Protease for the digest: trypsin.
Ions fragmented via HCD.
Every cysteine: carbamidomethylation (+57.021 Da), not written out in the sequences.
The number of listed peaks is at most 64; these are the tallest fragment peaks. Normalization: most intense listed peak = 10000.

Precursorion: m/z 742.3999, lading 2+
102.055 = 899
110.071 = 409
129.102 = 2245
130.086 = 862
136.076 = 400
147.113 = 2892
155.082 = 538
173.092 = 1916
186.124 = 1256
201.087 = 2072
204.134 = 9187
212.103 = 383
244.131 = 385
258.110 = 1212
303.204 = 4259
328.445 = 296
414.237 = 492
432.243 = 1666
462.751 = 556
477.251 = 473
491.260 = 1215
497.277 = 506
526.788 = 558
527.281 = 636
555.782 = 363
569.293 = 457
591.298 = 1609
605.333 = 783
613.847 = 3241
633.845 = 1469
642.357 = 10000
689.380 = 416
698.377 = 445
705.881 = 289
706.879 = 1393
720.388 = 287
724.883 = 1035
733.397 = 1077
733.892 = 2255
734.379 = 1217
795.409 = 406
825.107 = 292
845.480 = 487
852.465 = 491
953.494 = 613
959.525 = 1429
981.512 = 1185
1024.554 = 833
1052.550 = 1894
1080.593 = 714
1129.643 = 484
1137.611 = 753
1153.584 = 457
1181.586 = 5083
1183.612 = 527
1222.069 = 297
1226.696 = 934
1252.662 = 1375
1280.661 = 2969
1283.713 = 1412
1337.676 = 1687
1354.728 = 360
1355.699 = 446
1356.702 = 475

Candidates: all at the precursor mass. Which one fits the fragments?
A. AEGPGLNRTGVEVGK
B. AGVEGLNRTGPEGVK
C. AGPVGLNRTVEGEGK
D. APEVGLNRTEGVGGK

Selected: A, AEGPGLNRTGVEVGK.

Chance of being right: 99%
Marked peaks: 102.055 (immonium E), 129.102 (y1-H2O+), 130.086 (y1-NH3+), 147.113 (y1+), 155.082 (int(GP)), 173.092 (a2+), 186.124 (y2-H2O+), 201.087 (b2+), 204.134 (y2+), 212.103 (int(GPG)), 258.110 (b3+), 303.204 (y3+), 414.237 (y4-H2O+), 432.243 (y4+), 477.251 (b10++), 526.788 (b11++), 591.298 (b12++), 605.333 (y12-NH3++), 613.847 (y12++), 633.845 (y13-NH3++), 642.357 (y13++), 689.380 (y7+), 698.377 (y14-NH3++), 706.879 (y14++), 733.397 (prec-H2O++), 733.892 (prec-NH3++), 795.409 (b8+), 845.480 (y8+), 953.494 (b10+), 959.525 (y9+), 1024.554 (a11+), 1052.550 (b11+), 1129.643 (y11+), 1181.586 (b12+), 1226.696 (y12+), 1252.662 (a13+), 1280.661 (b13+), 1283.713 (y13+), 1337.676 (b14+)